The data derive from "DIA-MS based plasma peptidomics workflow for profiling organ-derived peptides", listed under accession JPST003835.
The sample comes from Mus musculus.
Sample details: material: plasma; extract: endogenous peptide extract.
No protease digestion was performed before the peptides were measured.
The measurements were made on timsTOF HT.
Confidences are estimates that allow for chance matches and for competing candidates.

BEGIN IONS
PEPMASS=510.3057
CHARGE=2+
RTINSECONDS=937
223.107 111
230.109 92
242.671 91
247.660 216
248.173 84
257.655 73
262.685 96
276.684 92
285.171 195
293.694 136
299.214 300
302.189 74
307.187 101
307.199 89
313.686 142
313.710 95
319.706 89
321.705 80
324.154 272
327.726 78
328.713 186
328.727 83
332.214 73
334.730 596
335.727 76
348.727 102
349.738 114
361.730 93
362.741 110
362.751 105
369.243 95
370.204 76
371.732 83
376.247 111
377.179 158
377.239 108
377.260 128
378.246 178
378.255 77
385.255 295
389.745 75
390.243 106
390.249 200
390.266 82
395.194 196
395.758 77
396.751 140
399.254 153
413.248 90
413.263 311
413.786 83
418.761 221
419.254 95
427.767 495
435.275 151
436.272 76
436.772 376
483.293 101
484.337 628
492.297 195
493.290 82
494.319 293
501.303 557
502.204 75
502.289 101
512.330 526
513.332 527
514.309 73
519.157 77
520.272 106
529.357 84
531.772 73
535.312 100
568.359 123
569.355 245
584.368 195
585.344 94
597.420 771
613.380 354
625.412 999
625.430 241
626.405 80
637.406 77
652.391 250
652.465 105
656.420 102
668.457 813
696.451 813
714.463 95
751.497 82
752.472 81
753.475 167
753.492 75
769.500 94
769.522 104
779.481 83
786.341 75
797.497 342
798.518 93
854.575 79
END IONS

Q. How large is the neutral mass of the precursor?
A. Using (m/z − 1.00728) × 2, the mass is 1018.597 Da.

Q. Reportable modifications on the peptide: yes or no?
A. The answer is no.

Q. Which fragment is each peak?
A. y2 +GF 223.107, y3 +T 324.154, y4 +A 395.194, b3 +RGA 285.171, b4 +K 413.263, b5 +V 512.330, b6 +I 625.412, b7 +A 696.451, b7++ 348.727, b8 +T 797.497, b8++ 399.254, b9++ +G 427.767, y4-H2O 377.179, b5-H2O 494.319, b5-H2O++ 247.660, b8-H2O 779.481, b8-H2O++ 390.249, b9-H2O++ 418.761, b9-NH3++ 419.254, a5 484.337, a6 597.420, a7 668.457, a8 769.500, precursor-H2O++ 501.303

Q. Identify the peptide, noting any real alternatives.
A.
- RGAKVIATGF | secure

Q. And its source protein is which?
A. Methylmalonyl-CoA mutase, mitochondrial (Mmut, P16332), residues 627 to 636.

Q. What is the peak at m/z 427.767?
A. m/z 427.767 represents b9++, namely the first 9 residues (RGAKVIATG), charge 2+.

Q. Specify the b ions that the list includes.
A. b3, b4, b5, b6, b7, b8 and b9.

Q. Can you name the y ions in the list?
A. y2, y3 and y4.